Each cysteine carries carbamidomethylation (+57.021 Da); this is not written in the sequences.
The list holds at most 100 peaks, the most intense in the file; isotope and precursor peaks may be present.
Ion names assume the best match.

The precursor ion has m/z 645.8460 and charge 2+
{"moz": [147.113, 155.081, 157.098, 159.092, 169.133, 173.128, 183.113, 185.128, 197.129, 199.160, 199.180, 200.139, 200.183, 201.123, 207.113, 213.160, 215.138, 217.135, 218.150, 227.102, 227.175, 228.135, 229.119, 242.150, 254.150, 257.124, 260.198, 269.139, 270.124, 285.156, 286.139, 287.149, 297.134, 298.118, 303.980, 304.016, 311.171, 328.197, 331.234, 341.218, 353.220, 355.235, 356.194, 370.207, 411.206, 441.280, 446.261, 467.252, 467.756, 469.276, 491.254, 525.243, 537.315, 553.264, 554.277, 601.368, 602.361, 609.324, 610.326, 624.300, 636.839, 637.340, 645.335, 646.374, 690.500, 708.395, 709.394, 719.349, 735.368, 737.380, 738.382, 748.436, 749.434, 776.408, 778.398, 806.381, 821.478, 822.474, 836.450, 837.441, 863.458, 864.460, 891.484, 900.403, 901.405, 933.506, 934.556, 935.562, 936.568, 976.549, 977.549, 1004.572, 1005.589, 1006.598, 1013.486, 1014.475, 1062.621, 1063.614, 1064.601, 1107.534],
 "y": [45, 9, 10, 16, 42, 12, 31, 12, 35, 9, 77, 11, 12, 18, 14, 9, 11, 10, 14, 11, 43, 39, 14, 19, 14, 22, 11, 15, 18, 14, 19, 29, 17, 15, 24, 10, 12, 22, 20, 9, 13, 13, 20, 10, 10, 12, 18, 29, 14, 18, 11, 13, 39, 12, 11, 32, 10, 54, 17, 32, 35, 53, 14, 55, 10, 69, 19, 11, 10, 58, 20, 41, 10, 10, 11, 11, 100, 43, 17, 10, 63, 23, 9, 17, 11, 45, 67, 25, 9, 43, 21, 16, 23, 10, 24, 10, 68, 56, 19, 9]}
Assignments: 147.113 is y1 | 260.198 is y2 | 601.368 is y6 | 748.436 is y7 | 863.458 is y8 | 976.549 is y9 | 297.134 is b2-H2O | 298.118 is b2-NH3 | 411.206 is b3-NH3 | 525.243 is b4-H2O | 900.403 is b8-H2O | 1013.486 is b9-H2O | 1014.475 is b9-NH3 | 287.149 is a2 | 636.839 is precursor-H2O++ | 637.340 is precursor-NH3++ | 341.218 is internal NLI | 159.092 is imm. W | 749.434 is y7 M+1 | 864.460 is y8 M+1 | 901.405 is b8-H2O M+1 | 977.549 is y9 M+1
Proposed sequence: QWIDFGGNLIK
Estimated probability: 0.99
PTMs: none
Formula: C61H91N15O16
Calculated mass: 1289.6768 Da
Precursor error: +0.5 ppm
Matched intensity: 23%
Bond coverage: 6 of 10
Precursor neutral mass: 1289.677 Da
Likely interfering peptide: GAVGALLVYDIAK (2+), giving 218.150 is y2 | 228.135 is b3 | 285.156 is b4 | 331.234 is y3 | 356.194 is b5 | 446.261 is y4 | 469.276 is b6 | 609.324 is y5 | 708.395 is y6 | 821.478 is y7 | 934.556 is y8 | 1062.621 is y10

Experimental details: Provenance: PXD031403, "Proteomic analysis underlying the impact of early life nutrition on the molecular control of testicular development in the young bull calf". Source organism: Bos taurus. Experimental condition: material: testes parenchyma. The digest was prepared with trypsin. The fragmentation method was HCD, and the measurements were made on Q Exactive.